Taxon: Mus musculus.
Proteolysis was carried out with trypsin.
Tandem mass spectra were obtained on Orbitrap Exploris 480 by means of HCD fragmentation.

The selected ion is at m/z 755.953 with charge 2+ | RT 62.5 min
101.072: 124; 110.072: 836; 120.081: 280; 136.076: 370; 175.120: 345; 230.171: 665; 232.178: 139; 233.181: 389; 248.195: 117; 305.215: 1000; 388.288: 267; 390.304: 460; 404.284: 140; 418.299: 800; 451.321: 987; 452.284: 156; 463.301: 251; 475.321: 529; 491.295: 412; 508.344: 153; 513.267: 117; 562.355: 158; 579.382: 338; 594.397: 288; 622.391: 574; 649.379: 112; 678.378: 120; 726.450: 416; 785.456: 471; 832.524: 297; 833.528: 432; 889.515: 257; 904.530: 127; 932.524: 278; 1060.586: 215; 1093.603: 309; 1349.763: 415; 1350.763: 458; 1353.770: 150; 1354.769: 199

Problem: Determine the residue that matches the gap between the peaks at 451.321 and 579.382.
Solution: The gap equals 128.061 and corresponds to glutamine (Q), which has a residue mass of 128.059.

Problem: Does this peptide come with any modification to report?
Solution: The answer is yes: a TMTpro tag on the N-terminus and a TMTpro tag on K7.

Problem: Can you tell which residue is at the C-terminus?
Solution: K, lysine.

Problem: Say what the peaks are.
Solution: y1 +K[TMTpro] 451.321, y2 +Q 579.382, y3 +F 726.450, y4 +Y 889.515, y6 +GF 1093.603, b1 +[TMTpro]-L 418.299, b2 +G 475.321, b3 +F 622.391, b4 +Y 785.456, b5 +F 932.524, b6 +Q 1060.586, y2-NH3 562.355, a1 390.304, a3 594.397, a5 904.530, immonium Q 101.072, immonium F 120.081, immonium Y 136.076, cleaved tag 305.215

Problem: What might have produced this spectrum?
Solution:
1. [TMTpro]-LGFYFQK[TMTpro] - 99%

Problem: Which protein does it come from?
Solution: Inter-alpha-trypsin inhibitor heavy chain H2 (Itih2, Q61703), residues 762 to 768.

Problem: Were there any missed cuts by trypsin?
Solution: None were missed.